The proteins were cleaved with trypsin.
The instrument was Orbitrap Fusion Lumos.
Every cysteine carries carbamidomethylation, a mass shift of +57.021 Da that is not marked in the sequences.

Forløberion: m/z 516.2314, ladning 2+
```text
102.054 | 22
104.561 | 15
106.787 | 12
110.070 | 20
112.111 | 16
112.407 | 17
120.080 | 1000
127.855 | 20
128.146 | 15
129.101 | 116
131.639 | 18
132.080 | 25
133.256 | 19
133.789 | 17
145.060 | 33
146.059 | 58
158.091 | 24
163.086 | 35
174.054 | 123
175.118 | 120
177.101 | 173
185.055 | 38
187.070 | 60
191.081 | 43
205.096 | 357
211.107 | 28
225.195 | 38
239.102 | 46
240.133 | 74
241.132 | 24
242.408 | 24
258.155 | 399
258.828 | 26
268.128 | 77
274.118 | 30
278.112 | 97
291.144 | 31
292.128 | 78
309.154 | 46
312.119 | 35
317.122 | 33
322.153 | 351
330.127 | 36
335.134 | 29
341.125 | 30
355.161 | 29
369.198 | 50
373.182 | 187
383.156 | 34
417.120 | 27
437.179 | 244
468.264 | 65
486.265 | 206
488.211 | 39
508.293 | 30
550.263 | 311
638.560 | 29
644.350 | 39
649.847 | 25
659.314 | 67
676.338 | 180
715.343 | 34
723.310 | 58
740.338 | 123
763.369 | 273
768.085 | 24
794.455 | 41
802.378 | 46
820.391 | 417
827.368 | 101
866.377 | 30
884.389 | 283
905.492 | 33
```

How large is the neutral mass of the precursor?
The neutral mass is 1030.448 Da, from (m/z − 1.00728) × 2.

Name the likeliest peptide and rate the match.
{"FGSW(kyn)LDM(ox)R": "90%"}

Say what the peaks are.
immonium F 120.080 | GS internal 145.060 | y1-17 158.091 | y1 175.118 | a2 177.101 | b2 205.096 | y2-64 258.155 | b3-18 274.118 | SW(kyn) internal 278.112 | b3 292.128 | GSW(kyn)-18 internal 317.122 | y2 322.153 | GSW(kyn) internal 335.134 | y3-64 373.182 | y3 437.179 | y4-64 486.265 | y4 550.263 | y5-64 676.338 | y5-17 723.310 | y5 740.338 | y6-64 763.369 | y7-64 820.391 | y6 827.368 | y7-18 866.377 | y7 884.389